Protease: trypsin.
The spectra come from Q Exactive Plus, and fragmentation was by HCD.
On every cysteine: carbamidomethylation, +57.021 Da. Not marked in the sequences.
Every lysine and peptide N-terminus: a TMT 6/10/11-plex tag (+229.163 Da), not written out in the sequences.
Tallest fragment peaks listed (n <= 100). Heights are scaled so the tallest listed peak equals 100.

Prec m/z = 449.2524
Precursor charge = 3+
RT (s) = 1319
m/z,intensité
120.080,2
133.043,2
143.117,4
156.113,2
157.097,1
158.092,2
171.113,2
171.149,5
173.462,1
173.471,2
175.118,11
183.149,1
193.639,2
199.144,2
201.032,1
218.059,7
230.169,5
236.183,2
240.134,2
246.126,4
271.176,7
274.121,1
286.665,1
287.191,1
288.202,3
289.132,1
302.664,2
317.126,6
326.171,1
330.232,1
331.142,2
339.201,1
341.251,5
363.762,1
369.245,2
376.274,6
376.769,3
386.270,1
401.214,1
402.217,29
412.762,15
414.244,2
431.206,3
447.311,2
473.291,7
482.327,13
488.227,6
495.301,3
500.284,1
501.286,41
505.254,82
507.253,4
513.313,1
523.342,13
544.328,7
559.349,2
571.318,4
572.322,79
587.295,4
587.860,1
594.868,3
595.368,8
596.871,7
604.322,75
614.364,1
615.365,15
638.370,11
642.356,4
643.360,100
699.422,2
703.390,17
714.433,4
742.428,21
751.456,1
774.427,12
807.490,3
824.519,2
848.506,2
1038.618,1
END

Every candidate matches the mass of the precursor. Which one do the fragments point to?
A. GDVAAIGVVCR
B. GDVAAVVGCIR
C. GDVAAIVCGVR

B

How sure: near certain, 99%
Annotation: 643.360 (b5+); 505.254 (y4+); 572.322 (b4+); 604.322 (y5+); 501.286 (b3+); 402.217 (b2+); 742.428 (b6+); 703.390 (y6+); 615.365 (a5+); 774.427 (y7+); 175.118 (y1+); 218.059 (int(GC)); 544.328 (a4+); 473.291 (a3+); 271.176 (y2-NH3+); 317.126 (int(VGC)); 488.227 (y4-NH3+); 171.149 (int(VV-CO)); 230.169 (cleaved tag); 714.433 (a6+); 143.117 (int(VA-CO)); 246.126 (int(CI-CO)); 587.295 (y5-NH3+); 288.202 (y2+); 431.206 (y3-NH3+); 133.043 (immonium C(cam)); 158.092 (y1-NH3+); 171.113 (int(VA)); 199.144 (int(VV)); 331.142 (int(GCI)); 302.664 (y5++); 274.121 (int(CI)); 157.097 (int(VG)); 287.191 (b1+)
Probable second peptide in the scan: RLPIDFK (3+), giving 376.274 (y1+); 523.342 (y2+); 638.370 (y3+); 751.456 (y4+); 824.519 (b5+); 848.506 (y5+)